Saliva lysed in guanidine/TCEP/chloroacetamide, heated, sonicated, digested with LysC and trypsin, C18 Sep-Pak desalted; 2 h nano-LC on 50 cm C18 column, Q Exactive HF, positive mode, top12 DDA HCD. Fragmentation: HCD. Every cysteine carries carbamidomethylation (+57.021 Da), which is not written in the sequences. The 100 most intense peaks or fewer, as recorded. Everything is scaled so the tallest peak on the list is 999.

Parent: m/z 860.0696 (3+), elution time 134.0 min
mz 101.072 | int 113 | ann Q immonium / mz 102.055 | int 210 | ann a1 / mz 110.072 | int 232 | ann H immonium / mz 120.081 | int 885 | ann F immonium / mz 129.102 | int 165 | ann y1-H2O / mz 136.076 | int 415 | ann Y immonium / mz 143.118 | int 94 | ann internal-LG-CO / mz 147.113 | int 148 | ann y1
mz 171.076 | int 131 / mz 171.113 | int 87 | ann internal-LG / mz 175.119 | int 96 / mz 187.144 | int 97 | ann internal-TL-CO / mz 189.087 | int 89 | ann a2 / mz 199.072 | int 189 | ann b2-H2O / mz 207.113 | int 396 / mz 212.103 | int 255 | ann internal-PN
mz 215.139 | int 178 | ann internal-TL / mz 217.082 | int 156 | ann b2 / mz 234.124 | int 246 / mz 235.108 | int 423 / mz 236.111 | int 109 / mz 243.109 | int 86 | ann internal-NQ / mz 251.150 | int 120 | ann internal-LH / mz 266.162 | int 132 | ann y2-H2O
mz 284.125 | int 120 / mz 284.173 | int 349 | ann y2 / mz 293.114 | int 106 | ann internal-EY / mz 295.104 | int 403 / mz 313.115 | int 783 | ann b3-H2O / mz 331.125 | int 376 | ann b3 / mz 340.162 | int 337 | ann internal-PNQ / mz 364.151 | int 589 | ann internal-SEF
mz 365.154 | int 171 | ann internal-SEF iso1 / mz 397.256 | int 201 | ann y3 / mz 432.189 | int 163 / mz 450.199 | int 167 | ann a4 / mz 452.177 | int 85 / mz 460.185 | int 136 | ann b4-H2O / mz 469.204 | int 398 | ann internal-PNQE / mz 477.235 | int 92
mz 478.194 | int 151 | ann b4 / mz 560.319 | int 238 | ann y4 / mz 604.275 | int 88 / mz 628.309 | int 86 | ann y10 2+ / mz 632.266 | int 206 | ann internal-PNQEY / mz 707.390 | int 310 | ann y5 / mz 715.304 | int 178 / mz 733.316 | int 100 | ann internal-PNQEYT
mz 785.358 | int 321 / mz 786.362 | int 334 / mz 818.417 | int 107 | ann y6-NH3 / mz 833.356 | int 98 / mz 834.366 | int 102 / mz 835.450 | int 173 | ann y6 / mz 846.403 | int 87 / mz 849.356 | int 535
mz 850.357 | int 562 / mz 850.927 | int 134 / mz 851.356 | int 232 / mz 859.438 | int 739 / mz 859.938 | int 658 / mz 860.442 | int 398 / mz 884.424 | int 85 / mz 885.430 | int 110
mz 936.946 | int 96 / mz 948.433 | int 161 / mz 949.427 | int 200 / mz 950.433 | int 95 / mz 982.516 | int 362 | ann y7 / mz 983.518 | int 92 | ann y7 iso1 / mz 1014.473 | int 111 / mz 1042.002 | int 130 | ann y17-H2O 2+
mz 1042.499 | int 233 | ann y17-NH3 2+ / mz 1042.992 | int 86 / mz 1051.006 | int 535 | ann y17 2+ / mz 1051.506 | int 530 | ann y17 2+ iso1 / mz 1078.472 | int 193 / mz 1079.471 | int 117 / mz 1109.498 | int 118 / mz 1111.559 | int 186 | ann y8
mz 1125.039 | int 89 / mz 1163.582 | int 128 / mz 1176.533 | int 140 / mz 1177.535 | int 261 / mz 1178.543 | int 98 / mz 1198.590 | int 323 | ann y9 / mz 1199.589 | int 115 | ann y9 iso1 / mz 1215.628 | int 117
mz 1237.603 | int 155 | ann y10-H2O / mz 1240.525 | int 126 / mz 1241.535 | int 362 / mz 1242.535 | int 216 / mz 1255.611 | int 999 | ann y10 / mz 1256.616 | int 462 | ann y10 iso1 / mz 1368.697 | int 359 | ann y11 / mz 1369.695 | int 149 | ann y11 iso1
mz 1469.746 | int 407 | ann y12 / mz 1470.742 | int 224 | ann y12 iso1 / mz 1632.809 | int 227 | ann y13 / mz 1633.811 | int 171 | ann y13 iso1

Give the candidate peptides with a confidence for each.
ESNFPNQEYTLGSEFQFYLHK
Probability: 0.99

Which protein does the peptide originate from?
Carbonic anhydrase 6 (CA6, P23280), residues 275 to 295.

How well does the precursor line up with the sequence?
With a calculated m/z of 860.0677, the error comes to +2.2 ppm.

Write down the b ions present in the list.
b2, b3 and b4.

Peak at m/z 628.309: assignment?
The identity of the m/z 628.309 peak is y10 2+: the last 10 residues (GSEFQFYLHK), charge 2+.